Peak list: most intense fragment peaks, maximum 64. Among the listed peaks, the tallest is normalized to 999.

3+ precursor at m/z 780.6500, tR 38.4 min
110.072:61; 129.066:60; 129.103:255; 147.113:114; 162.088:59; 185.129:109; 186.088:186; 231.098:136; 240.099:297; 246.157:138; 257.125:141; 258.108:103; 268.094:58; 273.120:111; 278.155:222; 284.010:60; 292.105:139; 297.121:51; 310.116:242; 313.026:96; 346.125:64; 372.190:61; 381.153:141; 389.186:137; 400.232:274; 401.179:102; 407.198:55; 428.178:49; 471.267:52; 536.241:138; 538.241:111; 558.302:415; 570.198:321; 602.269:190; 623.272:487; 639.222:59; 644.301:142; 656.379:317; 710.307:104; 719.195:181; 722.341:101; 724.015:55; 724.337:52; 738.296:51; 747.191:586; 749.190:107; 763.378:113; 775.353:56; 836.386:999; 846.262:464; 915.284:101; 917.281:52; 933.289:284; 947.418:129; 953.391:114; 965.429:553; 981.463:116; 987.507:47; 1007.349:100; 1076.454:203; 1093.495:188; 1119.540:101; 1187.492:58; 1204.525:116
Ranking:
1. (ac)-AGDMGNC(cam)VSGQQQEGGVSEEMK (confidence 90%)
Modifications: acetylation on the N-terminus and carbamidomethylation on C7 | Elemental formula: C90H146N28O39S3 | Theoretical neutral mass: 2338.9464 Da | Mass error: -7.8 ppm | Source protein: Raftlin (RFTN1, Q14699) | Position in protein: 488-509 | Organism: Homo sapiens
Annotation:
| m/z | ion |
|---|---|
| 836.386 | y8 |
| 965.429 | y9 |
| 623.272 | y5 |
| 570.198 | b6-H2O |
| 129.103 | y1-H2O |
| 278.155 | y2 |
| 1076.454 | y10-NH3 |
| 602.269 | y11-H2O^2 |
| 1093.495 | y10 |
| 186.088 | internal-GQ |
| 257.125 | internal-QQ |
| 536.241 | y4 |
| 389.186 | y3-H2O |
| 947.418 | y9-H2O |
| 1204.525 | y11-NH3 |
| 147.113 | y1 |
| 273.120 | internal-SGQ |
| 538.241 | y10-H2O^2 |
| 258.108 | a3 |
| 401.179 | internal-SGQQ |
| 722.341 | y6 |
| 346.125 | internal-SEE |
| 372.190 | internal-VSGQ |
| 268.094 | b3-H2O |
| 407.198 | y3 |

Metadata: Source organism: Homo sapiens. Proteins were digested with trypsin. Peptide fragmentation: HCD.